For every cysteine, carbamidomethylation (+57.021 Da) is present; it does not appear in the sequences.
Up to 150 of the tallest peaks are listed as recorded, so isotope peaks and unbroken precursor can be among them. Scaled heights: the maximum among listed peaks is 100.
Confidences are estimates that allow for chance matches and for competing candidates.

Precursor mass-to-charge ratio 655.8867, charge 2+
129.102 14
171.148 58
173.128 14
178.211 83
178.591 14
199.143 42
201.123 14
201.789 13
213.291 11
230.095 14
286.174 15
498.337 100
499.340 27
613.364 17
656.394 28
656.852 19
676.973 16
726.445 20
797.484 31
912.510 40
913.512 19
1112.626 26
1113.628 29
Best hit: VVSLDALDPLLR, confident
Theoretical neutral mass: 1309.7606 Da
Explained intensity: 68%
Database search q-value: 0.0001
Protein: Integrase SAM-like N-terminal domain-containing protein (MSMEG_6656, A0R6S6)
Residues: 330-341
Observed mass: 1309.759 Da
Order taken from the database: P9-R12
Interpreted peaks:
498.337 y4
613.364 y5
726.445 y6
797.484 y7
912.510 y8
1112.626 y10
199.143 b2
286.174 b3
171.148 a2
173.128 int SL-CO
201.123 int SL
499.340 y4 M+1
913.512 y8 M+1
1113.628 y10 M+1

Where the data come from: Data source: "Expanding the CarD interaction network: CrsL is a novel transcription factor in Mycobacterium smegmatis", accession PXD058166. Sample origin: Mycolicibacterium smegmatis. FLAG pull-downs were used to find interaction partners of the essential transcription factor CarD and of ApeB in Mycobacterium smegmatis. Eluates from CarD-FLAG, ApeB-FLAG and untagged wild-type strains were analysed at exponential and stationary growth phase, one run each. Enzyme used for proteolysis: trypsin. Recorded with HCD fragmentation (instrument: Orbitrap Fusion Lumos).